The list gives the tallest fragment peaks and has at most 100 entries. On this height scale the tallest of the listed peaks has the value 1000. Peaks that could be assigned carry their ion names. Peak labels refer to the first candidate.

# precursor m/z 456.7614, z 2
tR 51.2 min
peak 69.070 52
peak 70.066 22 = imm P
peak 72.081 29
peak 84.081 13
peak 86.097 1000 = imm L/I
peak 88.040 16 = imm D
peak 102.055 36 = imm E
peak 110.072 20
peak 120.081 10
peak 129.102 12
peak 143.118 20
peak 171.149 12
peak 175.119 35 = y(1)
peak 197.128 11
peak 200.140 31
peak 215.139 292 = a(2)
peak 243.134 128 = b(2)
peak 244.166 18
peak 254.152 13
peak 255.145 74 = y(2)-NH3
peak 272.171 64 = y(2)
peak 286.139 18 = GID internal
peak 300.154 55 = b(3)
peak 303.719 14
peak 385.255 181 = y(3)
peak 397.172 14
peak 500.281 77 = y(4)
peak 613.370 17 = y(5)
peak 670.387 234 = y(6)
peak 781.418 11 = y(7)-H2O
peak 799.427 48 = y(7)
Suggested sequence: IEGIDLPR
Estimated confidence: 0.99
Competing matches: n/a
Molecular formula: C40H69N11O13; Bond coverage: 7 of 7; From protein: Small ribosomal subunit protein uS13 (rpsM, A0A3F3HFI0); Stretches of unproven order: none

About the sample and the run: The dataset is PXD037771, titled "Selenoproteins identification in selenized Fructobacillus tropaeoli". Taxon: Fructobacillus tropaeoli. Proteins were cut into peptides with trypsin. How were the spectra acquired? On Q Exactive HF, using HCD.